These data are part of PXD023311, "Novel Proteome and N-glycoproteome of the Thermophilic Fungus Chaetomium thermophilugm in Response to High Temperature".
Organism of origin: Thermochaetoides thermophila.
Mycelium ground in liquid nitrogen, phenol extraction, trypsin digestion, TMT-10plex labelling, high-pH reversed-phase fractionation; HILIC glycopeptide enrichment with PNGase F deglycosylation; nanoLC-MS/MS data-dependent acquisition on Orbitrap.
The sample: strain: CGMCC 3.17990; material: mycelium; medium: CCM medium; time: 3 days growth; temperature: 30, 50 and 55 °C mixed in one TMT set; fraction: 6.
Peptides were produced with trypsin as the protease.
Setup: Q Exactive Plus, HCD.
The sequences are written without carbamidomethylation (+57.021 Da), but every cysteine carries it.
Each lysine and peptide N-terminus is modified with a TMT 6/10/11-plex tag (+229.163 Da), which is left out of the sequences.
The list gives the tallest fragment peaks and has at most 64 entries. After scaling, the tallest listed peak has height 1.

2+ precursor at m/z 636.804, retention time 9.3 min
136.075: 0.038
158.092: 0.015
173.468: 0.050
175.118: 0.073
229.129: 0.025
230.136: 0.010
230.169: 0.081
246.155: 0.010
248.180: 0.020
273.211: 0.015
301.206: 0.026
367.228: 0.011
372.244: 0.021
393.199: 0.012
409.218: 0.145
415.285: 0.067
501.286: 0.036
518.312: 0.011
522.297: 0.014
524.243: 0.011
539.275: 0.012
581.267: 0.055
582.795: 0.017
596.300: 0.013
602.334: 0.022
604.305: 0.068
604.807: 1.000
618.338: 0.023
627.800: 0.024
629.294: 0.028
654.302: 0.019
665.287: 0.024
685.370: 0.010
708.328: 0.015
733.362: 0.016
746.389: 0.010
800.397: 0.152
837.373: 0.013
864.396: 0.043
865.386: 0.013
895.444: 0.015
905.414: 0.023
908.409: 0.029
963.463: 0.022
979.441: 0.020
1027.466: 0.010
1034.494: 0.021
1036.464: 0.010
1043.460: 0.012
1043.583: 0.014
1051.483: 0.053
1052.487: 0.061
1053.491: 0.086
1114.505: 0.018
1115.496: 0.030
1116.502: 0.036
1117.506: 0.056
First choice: AAETM[Oxidation]DYAR
Match confidence: confident, 99%
Alternative assignments: n/a
Modified residues: oxidation on M5 | Chemical formula: C50[13C]4H86N13[15N]O19S | Monoisotopic mass: 1271.6019 Da | Explained intensity: 67% | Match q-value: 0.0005 | Species: Chaetomium thermophilum | Stretches of unproven order: none
Explained peaks:
136.075: 0.038 (Y immonium)
158.092: 0.015 (y(1)-17)
173.468: 0.050 (?)
175.118: 0.073 (y(1))
229.129: 0.025 (y(2)-17)
230.136: 0.010 (?)
230.169: 0.081 (whole tag)
246.155: 0.010 (y(2))
248.180: 0.020 (?)
273.211: 0.015 (a(1))
301.206: 0.026 (b(1))
367.228: 0.011 (?)
372.244: 0.021 (b(2))
393.199: 0.012 (?)
409.218: 0.145 (y(3))
415.285: 0.067 (?)
501.286: 0.036 (b(3))
518.312: 0.011 (?)
522.297: 0.014 (?)
524.243: 0.011 (y(4))
539.275: 0.012 (?)
581.267: 0.055 (?)
582.795: 0.017 (?)
596.300: 0.013 (?)
602.334: 0.022 (b(4))
604.305: 0.068 (?)
604.807: 1.000 (precursor-64^2)
618.338: 0.023 (?)
627.800: 0.024 (precursor-18^2)
629.294: 0.028 (?)
654.302: 0.019 (?)
665.287: 0.024 (?)
685.370: 0.010 (b(5)-64)
708.328: 0.015 (y(6)-64)
733.362: 0.016 (?)
746.389: 0.010 (?)
800.397: 0.152 (b(6)-64)
837.373: 0.013 (y(7)-64)
864.396: 0.043 (b(6))
865.386: 0.013 (?)
895.444: 0.015 (?)
905.414: 0.023 (?)
908.409: 0.029 (y(8)-64)
963.463: 0.022 (b(7)-64)
979.441: 0.020 (?)
1027.466: 0.010 (b(7))
1034.494: 0.021 (b(8)-64)
1036.464: 0.010 (?)
1043.460: 0.012 (?)
1043.583: 0.014 (?)
1051.483: 0.053 (?)
1052.487: 0.061 (?)
1053.491: 0.086 (?)
1114.505: 0.018 (?)
1115.496: 0.030 (?)
1116.502: 0.036 (?)
1117.506: 0.056 (?)